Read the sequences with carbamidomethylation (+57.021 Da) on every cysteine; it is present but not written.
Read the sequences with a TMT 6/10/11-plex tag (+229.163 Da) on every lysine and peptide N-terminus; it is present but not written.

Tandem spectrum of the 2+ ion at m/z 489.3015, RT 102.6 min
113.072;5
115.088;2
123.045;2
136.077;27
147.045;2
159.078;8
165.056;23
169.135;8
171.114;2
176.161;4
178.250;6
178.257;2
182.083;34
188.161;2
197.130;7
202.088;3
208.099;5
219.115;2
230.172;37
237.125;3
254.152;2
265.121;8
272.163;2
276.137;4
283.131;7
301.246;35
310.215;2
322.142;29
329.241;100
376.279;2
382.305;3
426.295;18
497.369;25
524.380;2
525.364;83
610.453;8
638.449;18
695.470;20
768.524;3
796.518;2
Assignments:
182.083 → y1
283.131 → y2
329.241 → b1
426.295 → b2
525.364 → b3
638.449 → b4
695.470 → b5
796.518 → b6
265.121 → y2-H2O
322.142 → y3-H2O
301.246 → a1
497.369 → a3
610.453 → a4
768.524 → a6
159.078 → int GT
169.135 → int PV-CO
171.114 → int LG
197.130 → int PV
254.152 → int LGT-H2O
272.163 → int LGT
310.215 → int PVL
136.077 → imm. Y
230.172 → cleaved tag
What it could be: {"VPVLGTY": "very high"}
PTMs: only the fixed ones | Formula: C44[13C]4H77N8[15N]O12 | Monoisotopic mass: 976.5796 Da | Precursor mass error: +9.0 ppm | Share of listed intensity explained: 87% | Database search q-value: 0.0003 | Protein's organism: Desulfitobacterium hafniense | Observed mass: 976.588 Da | Cleavage: one end was not made by the enzyme | Residues whose order the peaks leave open: none

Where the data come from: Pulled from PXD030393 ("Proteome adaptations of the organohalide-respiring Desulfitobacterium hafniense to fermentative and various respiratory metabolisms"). Sample from Desulfitobacterium hafniense DCB-2. Protein digestion was performed with trypsin. For these measurements the instrument was Orbitrap Fusion Lumos and fragmentation was done by HCD.